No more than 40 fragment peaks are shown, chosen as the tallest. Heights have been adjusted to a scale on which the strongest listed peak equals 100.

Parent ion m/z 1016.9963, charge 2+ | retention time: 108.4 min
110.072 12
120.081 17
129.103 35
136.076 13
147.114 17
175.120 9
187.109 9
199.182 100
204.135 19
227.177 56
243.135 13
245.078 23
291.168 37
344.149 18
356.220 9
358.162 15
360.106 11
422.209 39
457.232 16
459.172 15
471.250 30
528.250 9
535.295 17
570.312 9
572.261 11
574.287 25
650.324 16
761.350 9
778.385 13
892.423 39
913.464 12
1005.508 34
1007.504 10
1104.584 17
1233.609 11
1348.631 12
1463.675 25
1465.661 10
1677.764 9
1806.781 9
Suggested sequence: IIEDVDDEVLNQDIMSGK - firm, 99%
Modified residues: none
Mass error: +5.4 ppm
Explained intensity: 83%
Measured neutral mass: 2031.978 Da
Annotated peaks: 199.182 (a2); 227.177 (b2); 892.423 (y8); 422.209 (y4); 291.168 (y3); 129.103 (y1-H2O); 1005.508 (y9); 471.250 (b4); 1463.675 (y13); 245.078 (int. ED); 204.135 (y2); 344.149 (int. EDV); 1104.584 (y10); 535.295 (y5); 147.114 (y1); 457.232 (int. IEDV); 650.324 (y6); 358.162 (int. IED); 459.172 (int. EDVD); 778.385 (y7); 243.135 (int. IE); 1348.631 (y12); 360.106 (int. DDE); 1233.609 (y11); 570.312 (b5); 761.350 (y7-NH3); 187.109 (y2-NH3); 1677.764 (y15); 356.220 (b3)

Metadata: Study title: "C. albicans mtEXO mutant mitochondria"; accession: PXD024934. The material is from Candida albicans. Experimental condition: material: isolated mitochondria; extract: FASP trypsin digest. Protein digestion was performed with trypsin. The measurements used LTQ Orbitrap Elite as the mass spectrometer and HCD for fragmentation.